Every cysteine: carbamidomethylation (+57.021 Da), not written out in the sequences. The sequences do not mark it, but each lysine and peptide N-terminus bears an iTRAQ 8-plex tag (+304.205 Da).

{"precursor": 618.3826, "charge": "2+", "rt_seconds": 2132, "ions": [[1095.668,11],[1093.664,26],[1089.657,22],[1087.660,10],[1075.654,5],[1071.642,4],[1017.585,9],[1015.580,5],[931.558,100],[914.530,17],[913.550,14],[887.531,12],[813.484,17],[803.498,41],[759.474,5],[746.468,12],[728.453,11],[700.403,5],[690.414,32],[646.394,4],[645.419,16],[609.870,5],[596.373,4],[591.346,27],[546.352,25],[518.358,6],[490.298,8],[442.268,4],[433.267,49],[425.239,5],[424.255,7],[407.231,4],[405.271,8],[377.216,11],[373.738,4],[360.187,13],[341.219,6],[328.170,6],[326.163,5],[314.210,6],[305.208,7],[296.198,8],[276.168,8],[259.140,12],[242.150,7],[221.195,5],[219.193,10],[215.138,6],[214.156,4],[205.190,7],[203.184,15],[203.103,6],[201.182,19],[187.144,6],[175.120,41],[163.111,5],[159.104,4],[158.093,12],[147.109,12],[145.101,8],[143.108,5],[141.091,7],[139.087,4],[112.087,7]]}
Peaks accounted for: 175.120 is y1 +R, 276.168 is y2 +T, 377.216 is y3 +T, 490.298 is y4 +I, 591.346 is y5 +T, 690.414 is y6 +V, 803.498 is y7 +L, 433.267 is b1 +Q, 546.352 is b2 +L, 645.419 is b3 +V, 746.468 is b4 +T, 158.093 is y1-NH3, 259.140 is y2-NH3, 360.187 is y3-NH3, 728.453 is b4-H2O, 405.271 is a1, 518.358 is a2, 609.870 is precursor-NH3²⁺, 187.144 is TI-CO internal, 203.103 is TT internal, 215.138 is TI internal, 112.087 is imm. R-NH3
Ranking:
1. QLVTITTR: very strong, 99%
Modified residues: only the fixed ones; Elemental formula: C47[13C]7H98N15[15N]O16; Calculated mass: 1234.7552 Da; Intensity explained: 45%; Backbone bonds with an ion: 7 of 7; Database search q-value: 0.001; Observed mass: 1234.751 Da

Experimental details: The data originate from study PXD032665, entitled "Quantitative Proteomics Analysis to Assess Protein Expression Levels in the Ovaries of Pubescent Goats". The biological source of the sample is Capra hircus. Sample conditions: strain: Anhui white goat; material: ovary; itraq mix: prepubertal and pubertal ovaries. enzyme=trypsin. What were the spectra measured on? Q Exactive HF.